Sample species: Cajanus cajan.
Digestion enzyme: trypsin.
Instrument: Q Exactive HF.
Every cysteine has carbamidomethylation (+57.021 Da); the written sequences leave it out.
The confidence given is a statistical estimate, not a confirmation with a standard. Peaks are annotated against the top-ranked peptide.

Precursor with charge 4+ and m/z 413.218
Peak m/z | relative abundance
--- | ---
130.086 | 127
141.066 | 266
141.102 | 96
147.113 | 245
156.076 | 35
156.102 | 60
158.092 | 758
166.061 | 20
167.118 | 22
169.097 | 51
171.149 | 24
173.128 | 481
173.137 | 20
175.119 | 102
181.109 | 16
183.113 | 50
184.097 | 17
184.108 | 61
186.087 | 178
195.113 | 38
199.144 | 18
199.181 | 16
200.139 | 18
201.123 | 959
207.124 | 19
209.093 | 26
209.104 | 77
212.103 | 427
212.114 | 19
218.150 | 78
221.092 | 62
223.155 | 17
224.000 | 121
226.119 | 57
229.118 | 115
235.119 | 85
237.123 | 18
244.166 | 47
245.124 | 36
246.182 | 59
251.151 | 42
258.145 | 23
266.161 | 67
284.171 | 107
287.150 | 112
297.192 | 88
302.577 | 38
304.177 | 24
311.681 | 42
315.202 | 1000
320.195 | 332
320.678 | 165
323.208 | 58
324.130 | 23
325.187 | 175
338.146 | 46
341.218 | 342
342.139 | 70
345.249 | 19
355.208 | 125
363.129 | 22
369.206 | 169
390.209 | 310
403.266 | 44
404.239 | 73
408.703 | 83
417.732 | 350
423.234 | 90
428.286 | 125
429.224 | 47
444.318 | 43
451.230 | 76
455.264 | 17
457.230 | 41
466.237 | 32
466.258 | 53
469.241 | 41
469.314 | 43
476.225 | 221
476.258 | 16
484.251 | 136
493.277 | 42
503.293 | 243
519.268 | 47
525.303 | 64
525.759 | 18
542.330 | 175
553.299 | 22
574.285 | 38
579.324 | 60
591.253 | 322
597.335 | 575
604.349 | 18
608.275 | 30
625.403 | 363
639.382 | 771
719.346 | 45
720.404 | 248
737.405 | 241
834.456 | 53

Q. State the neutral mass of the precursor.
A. Subtract 1.00728 from the m/z and multiply the result by 4: 1648.843 Da.

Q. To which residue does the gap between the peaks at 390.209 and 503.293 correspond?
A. A gap of 113.084 fits leucine or isoleucine (L/I), residue mass 113.084.

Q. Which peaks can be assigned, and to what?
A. 158.092 [y1-NH3], 417.732 [y8(2+)], 591.253 [b5], 390.209 [y4], 503.293 [y5], 737.405 [y7], 476.225 [b4], 369.206 [y7(2+)], 320.678 [y6(2+)], 287.150 [b2-NH3], 175.119 [y1], 408.703 [b7(2+)], 323.208 [int. KPP], 466.258 [y9(2+)], 834.456 [y8], 429.224 [int. PPPH], 719.346 [b6], 457.230 [b8(2+)], 574.285 [b10(2+)], 245.124 [y2-NH3], 304.177 [b2], 476.258 [int. PHLGA]

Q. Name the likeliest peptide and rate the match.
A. FRGDDKPPPHLGASR
Estimated probability: 99%

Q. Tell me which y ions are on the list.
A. y1, y4, y5, y6, y7, y8 and y9.

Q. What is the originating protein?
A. Guanosine nucleotide diphosphate dissociation inhibitor (KK1_021077, A0A151UC16), residues 55 to 69.

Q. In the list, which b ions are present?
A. b2, b4, b5, b6, b7, b8 and b10.

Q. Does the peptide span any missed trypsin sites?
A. The peptide has 1, after R2.